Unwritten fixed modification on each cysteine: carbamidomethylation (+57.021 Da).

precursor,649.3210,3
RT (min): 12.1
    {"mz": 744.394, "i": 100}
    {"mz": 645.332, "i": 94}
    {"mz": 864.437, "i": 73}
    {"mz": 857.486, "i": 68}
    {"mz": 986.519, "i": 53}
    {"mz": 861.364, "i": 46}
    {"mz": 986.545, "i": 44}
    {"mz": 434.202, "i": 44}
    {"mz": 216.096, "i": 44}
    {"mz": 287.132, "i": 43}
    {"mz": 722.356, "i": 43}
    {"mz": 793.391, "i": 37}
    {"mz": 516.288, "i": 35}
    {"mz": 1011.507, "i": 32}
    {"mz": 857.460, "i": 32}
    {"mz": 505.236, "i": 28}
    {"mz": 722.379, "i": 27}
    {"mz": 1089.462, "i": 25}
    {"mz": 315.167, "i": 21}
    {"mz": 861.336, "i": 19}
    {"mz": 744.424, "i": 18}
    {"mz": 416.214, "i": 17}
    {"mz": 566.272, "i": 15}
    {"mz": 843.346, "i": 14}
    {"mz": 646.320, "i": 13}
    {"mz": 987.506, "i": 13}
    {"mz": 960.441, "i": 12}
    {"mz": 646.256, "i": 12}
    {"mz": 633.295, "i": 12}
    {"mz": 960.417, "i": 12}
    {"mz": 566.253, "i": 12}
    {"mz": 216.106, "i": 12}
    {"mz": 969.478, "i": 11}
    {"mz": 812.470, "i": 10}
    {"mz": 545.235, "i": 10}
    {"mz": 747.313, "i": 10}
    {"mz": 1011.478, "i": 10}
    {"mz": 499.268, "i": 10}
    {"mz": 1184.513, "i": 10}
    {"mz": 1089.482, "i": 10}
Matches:
1. SQVTTDDNVELVENNLR - near certain
Modified residues: none; Formula: C79H132N24O33; Precursor mass error: +1.2 ppm; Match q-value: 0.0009; Precursor neutral mass: 1944.941 Da; Order not shown by the fragments: S1-Q2, T5-D7, N14-R17
Fragment ions: b2 (216.096); b3 (315.167); b4 (416.214); y4-17 (499.268); y4 (516.288); y5 (645.332); y6 (744.394); b7 (747.313); b8-18 (843.346); y7 (857.486); b8 (861.364); b9 (960.417); y8 (986.519); b10 (1089.462)

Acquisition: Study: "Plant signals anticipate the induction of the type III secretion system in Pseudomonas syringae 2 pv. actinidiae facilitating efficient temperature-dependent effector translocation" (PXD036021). The biological material was derived from Pseudomonas syringae. Proteins were cut into peptides with trypsin. Tandem mass spectra were obtained on TripleTOF 5600.